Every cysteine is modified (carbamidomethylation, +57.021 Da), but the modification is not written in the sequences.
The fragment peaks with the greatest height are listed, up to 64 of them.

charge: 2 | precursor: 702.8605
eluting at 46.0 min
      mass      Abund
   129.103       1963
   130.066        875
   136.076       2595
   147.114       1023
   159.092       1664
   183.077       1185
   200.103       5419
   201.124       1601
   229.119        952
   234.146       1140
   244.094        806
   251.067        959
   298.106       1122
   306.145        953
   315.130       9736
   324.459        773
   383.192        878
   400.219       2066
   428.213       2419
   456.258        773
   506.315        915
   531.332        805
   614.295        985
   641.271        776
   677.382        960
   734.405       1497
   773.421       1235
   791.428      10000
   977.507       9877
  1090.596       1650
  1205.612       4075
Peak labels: {"y1": 147.114, "y6": 677.382, "y7": 734.405, "y8": 791.428, "y9": 977.507, "y10": 1090.596, "y11": 1205.612, "b2": 200.103, "b3": 315.130, "b4": 428.213, "b5": 614.295, "y1-H2O": 129.103, "y8-H2O": 773.421, "b2-NH3": 183.077, "b3-NH3": 298.106, "a4": 400.219, "DL-CO internal": 201.124, "DL internal": 229.119, "QD internal": 244.094, "immonium W": 159.092}
Candidate peptides:
* AQDLWGGSTQTIK	high
Modified residues: none
Formula: C61H97N17O21
Calculated mass: 1403.7045 Da
Mass error: +1.4 ppm
Species: Aspergillus oryzae
Measured neutral mass: 1403.706 Da

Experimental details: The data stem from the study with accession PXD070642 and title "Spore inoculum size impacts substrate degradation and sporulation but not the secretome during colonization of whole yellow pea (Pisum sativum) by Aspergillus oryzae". Species listed for the study: Lathyrus oleraceus and Aspergillus oryzae RIB40. Conditions of this sample: material: aqueous extract of colonized pea; time: 7 days; medium: whole yellow pea (solid-state fermentation). Cleaved with trypsin. Recorded on Orbitrap Exploris 480.